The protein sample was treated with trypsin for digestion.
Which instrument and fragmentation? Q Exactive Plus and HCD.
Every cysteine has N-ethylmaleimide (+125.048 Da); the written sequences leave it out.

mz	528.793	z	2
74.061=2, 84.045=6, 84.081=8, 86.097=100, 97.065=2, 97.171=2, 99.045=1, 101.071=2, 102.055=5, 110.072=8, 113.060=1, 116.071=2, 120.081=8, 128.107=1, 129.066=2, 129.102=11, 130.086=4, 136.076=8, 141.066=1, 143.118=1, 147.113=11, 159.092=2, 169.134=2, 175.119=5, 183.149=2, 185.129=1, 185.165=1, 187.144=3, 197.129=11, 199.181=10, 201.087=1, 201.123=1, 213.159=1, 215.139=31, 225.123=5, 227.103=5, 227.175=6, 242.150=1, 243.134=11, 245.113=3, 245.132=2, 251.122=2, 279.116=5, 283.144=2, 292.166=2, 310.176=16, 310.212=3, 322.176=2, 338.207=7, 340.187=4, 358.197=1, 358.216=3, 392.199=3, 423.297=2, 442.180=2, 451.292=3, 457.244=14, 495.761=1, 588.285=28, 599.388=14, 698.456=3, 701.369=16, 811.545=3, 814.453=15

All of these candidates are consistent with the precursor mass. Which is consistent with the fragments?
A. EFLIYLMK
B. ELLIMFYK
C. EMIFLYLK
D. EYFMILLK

Answer: B
Matches among the b and y ions: 1 for A, 7 for B, 1 for C and 1 for D.

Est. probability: 0.99
Interpreted peaks: 84.05 = Imm-E-H2O | 84.08 = Imm-K-NH3 | 86.10 = Imm-L/I | 102.06 = a1 | 120.08 = Imm-F | 129.10 = y1-H2O | 130.09 = y1-NH3 | 136.08 = Imm-Y | 147.11 = y1 | 199.18 = int LL-CO | 215.14 = a2 | 225.12 = b2-H2O | 227.18 = int LL | 243.13 = b2 | 245.13 = int IM | 251.12 = int MF-CO | 279.12 = int MF | 292.17 = y2-H2O | 310.18 = y2 | 338.21 = b3-H2O | 358.22 = int LIM | 392.20 = int IMF | 442.18 = int MFY | 451.29 = b4-H2O | 457.24 = y3 | 588.29 = y4 | 701.37 = y5 | 814.45 = y6